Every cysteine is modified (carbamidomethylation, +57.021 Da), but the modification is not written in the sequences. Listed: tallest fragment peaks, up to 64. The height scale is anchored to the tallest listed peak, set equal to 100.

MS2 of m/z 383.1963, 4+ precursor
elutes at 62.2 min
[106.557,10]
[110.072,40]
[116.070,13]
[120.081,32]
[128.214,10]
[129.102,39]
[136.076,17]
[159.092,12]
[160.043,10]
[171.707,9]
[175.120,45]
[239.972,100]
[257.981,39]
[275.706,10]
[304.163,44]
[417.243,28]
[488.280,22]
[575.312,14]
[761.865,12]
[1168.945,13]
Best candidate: MKDRWHTSALER (prob. 90%)
Modifications: none | Molecular formula: C65H104N22O19S | Theoretical neutral mass: 1528.7569 Da | Bonds covered: 5 of 11 | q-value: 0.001 | Source protein: Enoyl-CoA hydratase/isomerase domain-containing protein (LtaPh_3633800, A0A640KUU3) | Location: 502-513
Assigned peaks:
[106.557,10] <?>
[110.072,40] <imm H>
[116.070,13] <?>
[120.081,32] <?>
[128.214,10] <?>
[129.102,39] <?>
[136.076,17] <?>
[159.092,12] <imm W>
[160.043,10] <?>
[171.707,9] <?>
[175.120,45] <y1>
[239.972,100] <?>
[257.981,39] <?>
[275.706,10] <?>
[304.163,44] <y2>
[417.243,28] <y3>
[488.280,22] <y4>
[575.312,14] <y5>
[761.865,12] <?>
[1168.945,13] <?>

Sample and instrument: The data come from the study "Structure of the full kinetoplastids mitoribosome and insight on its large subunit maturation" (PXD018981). Organisms in this study: Leishmania tarentolae and Trypanosoma cruzi cruzi. Enzymatic digestion was performed using trypsin. Run on Q Exactive.